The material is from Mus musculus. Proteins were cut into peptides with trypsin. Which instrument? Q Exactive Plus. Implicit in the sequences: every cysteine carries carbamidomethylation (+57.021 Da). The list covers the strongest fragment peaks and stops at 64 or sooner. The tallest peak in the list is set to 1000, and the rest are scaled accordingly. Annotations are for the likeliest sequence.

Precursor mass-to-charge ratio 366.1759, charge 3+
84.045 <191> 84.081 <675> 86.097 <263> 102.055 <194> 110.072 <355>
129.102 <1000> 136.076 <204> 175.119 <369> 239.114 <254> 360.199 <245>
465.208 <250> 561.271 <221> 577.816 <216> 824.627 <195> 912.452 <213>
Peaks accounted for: 175.119 is y1 +R | 360.199 is y3 +GQ | 561.271 is y6 +GGS | 239.114 is b2 +HT | 465.208 is b4 +PE | 84.045 is Imm-E-H2O | 102.055 is Imm-E | 110.072 is Imm-H
Ranked matches: {"HTPEAGGSGQR": "firm, 99%"}
PTMs: none | Elemental formula: C43H69N17O17 | Precursor mass error: +0.1 ppm | Matched intensity: 43% | Bonds covered: 5 of 10 | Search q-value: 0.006 | Species: Mus musculus | Observed mass: 1095.506 Da | Stretches of unproven order: H1-T2, P3-E4, G6-S8, G9-Q10